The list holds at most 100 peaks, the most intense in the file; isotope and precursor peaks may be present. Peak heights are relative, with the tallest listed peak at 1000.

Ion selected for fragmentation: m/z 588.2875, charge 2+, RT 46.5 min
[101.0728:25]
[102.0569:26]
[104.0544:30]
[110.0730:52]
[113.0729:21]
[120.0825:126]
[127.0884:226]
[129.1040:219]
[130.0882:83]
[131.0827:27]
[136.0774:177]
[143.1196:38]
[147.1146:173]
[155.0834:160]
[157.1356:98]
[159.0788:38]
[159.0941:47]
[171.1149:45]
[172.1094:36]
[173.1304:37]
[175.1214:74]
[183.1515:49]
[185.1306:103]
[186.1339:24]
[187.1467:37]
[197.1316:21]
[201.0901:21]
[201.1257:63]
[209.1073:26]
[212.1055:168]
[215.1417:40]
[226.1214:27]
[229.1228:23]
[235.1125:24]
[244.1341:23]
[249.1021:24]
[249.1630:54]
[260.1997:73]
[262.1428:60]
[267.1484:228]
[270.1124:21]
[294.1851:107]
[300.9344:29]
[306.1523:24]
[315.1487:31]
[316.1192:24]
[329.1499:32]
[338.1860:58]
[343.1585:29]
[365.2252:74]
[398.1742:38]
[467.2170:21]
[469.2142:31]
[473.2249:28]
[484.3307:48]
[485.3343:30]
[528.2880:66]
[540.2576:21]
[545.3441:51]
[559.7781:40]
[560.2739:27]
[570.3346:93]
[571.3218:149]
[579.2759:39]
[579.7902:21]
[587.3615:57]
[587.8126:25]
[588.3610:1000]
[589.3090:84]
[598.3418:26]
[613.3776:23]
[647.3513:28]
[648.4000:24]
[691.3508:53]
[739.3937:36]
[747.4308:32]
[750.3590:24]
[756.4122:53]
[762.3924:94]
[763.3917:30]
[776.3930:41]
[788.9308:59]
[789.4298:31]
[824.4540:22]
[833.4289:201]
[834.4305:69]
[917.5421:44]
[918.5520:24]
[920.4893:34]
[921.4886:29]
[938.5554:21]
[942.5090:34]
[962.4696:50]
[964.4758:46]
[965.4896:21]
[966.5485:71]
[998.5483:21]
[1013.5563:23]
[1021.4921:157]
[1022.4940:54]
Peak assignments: immonium M = 104.0544, immonium F = 120.0825, a2 = 127.0884, y1-H2O = 129.1040, y1-NH3 = 130.0882, immonium Y = 136.0774, y1 = 147.1146, b2 = 155.0834, b3 = 212.1055, y2 = 294.1851, y3 = 365.2252, internal-AYY = 398.1742, b6-H2O = 467.2170, internal-AAYY = 469.2142, y4 = 528.2880, y10++ = 559.7781, y5 = 691.3508, y6 = 762.3924, y6 M+1 = 763.3917, y7 = 833.4289, y7 M+1 = 834.4305, y8 = 964.4758, y9 = 1021.4921, y9 M+1 = 1022.4940
Best hit: GPGMAAYYAFK, secure
Modifications: none
Precursor mass error: +10.5 ppm
Explained intensity: 37%
Backbone bonds with an ion: 10 of 10
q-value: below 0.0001
Observed mass: 1174.560 Da

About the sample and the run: Protein digestion was performed with trypsin. The mass spectrometer used was Q Exactive HF-X, with HCD as the fragmentation method.